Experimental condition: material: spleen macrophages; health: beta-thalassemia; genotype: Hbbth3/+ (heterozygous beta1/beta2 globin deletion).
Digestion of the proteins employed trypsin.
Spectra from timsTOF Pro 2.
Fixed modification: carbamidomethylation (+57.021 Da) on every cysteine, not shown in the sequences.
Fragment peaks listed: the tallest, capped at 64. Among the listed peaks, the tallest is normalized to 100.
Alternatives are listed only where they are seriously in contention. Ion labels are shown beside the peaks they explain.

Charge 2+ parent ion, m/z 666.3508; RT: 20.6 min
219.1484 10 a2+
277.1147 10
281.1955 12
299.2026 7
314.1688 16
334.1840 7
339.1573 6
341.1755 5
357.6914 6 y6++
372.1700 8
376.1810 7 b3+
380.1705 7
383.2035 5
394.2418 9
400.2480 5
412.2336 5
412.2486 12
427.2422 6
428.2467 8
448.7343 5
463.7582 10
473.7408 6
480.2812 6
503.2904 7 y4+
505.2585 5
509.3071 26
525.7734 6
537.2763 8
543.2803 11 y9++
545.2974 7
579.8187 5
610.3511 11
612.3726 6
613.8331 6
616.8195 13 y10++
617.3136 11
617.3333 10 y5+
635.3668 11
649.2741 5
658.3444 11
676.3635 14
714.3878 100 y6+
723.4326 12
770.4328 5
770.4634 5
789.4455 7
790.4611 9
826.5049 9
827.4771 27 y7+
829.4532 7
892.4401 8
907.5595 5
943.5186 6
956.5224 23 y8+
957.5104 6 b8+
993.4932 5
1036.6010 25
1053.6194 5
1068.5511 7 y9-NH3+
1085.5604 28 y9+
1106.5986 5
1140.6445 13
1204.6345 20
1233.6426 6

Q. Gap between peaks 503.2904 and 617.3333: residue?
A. Delta = 114.0429; match: asparagine (N) (residue mass 114.0429).

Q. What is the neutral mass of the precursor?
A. The value is 1330.687 Da, the product of (m/z − 1.00728) and 2.

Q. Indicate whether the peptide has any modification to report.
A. No, there is none to report.

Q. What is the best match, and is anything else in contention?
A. VFEELPNKAER
Assignment confidence: confident

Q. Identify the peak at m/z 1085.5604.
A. That's y9+ at m/z 1085.5604, in other words the last 9 residues (EELPNKAER), charge 1+.

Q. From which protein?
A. Lactotransferrin (Ltf, P08071), residues 232 to 242.

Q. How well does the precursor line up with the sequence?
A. Theoretical m/z 666.3513; mass error -0.8 ppm.

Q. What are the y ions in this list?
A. y4, y5, y6, y7, y8, y9 and y10.